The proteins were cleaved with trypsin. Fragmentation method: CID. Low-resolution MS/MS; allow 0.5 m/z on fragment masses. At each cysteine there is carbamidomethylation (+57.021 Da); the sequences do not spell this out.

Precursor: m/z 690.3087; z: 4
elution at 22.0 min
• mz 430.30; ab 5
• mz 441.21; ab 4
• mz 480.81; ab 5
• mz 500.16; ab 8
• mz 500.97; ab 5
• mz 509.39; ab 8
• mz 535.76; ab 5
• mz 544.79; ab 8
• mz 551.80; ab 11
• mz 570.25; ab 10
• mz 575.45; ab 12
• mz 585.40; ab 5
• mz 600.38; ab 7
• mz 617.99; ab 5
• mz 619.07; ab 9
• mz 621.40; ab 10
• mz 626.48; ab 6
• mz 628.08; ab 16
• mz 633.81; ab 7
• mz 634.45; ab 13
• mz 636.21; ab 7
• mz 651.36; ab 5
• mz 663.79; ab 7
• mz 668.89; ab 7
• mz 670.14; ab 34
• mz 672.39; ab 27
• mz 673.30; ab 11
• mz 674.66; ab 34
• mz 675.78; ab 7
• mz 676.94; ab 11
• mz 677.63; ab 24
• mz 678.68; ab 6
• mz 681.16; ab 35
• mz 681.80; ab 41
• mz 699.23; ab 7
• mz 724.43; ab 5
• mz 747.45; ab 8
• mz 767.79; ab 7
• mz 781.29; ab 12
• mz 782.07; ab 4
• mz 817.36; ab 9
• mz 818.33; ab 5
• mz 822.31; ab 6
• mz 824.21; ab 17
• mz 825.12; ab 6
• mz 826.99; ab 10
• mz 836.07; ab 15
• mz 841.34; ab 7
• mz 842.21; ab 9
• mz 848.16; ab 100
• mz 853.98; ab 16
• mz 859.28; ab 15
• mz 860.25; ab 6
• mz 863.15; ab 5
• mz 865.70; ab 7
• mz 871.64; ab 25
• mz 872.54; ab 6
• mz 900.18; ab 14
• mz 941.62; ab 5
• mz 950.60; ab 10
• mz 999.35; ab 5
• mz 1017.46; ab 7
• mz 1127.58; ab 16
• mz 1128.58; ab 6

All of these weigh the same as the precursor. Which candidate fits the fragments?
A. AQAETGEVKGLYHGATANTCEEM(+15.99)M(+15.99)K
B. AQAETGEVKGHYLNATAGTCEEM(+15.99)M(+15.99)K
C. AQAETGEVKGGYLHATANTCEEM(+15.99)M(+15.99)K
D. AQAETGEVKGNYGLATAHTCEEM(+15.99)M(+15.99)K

It's B: AQAETGEVKGHYLNATAGTCEEM(+15.99)M(+15.99)K. Matched b and y fragment ions: 14 for A, 20 for B, 15 for C and 14 for D.

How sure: confident
Peaks accounted for: 441.21 [y3]; 509.39 [y8^2]; 570.25 [y4]; 670.14 [b7-NH3]; 699.23 [y5]; 826.99 [b16-H2O^2]; 836.07 [b16^2]; 841.34 [y6-H2O]; 842.21 [y6-NH3]; 853.98 [y23^3]; 859.28 [y6]; 860.25 [y6 iso1]; 871.64 [b17^2 or b24^3]; 900.18 [b18^2]; 950.60 [b19^2]; 999.35 [y8-H2O]; 1017.46 [y8]